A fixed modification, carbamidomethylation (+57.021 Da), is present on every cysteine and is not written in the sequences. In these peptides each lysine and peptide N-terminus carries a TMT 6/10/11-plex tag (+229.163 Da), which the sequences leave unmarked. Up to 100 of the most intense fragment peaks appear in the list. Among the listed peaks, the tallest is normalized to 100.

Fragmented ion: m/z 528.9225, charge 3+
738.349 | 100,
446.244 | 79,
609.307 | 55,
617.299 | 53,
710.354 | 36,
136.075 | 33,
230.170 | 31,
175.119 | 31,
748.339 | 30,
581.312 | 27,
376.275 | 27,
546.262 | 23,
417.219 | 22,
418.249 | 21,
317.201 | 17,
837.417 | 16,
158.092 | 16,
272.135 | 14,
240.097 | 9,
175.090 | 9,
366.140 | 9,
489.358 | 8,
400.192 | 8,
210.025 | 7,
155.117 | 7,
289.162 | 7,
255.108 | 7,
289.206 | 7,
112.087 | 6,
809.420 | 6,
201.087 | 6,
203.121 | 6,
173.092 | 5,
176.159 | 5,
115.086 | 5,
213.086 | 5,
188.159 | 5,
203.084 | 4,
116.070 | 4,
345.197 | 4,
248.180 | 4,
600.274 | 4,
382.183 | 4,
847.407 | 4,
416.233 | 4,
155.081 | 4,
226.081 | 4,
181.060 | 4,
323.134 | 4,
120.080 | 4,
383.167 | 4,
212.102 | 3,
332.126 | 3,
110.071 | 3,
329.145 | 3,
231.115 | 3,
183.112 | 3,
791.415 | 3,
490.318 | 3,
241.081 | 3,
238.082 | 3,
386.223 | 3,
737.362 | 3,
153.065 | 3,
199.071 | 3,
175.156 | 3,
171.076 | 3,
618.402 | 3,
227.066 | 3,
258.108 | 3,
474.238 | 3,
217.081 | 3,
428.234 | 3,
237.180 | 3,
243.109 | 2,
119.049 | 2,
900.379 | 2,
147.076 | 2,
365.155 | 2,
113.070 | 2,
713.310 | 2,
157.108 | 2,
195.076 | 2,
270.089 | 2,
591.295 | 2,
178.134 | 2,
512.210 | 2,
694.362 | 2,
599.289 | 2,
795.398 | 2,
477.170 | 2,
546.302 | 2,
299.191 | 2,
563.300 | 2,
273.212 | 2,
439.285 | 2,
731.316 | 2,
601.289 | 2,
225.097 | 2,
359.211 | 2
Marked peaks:
175.119 y1+ +R
289.162 y2+ +N
417.219 y3+ +Q
546.262 y4+ +E
617.299 y5+ +A
748.339 y6+ +M
847.407 y7+ +V
317.201 b1+ +S
446.244 b2+ +Q[+0.9840]
609.307 b3+ +Y
738.349 b4+ +E
837.417 b5+ +V
157.108 y1-H2O+
158.092 y1-NH3+
272.135 y2-NH3+
400.192 y3-NH3+
599.289 y5-H2O+
600.274 y5-NH3+
731.316 y6-NH3+
428.234 b2-H2O+
591.295 b3-H2O+
289.206 a1+
418.249 a2+
581.312 a3+
710.354 a4+
809.420 a5+
173.092 int. AE-CO
175.090 int. MA-CO
201.087 int. AE
203.084 int. MA
203.121 int. VM-CO
231.115 int. VM
240.097 int. EQ-H2O
243.109 int. QN
258.108 int. EQ
329.145 int. AEQ
332.126 int. MAE
112.087 imm. R-NH3
136.075 imm. Y
230.170 whole tag
Assignment: SQ[+0.9840]YEVMAEQNR, 99%
Chemical formula: C63[13C]4H106N17[15N]O24S
Share of listed intensity explained: 76%
Source protein: Keratin, type I cytoskeletal 19 (KRT19, P08727)
Position in protein: 254-264
Protein's organism: Homo sapiens
Measured neutral mass: 1583.746 Da

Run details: The sample was taken from Homo sapiens. enzyme=trypsin. Data were collected on Q Exactive.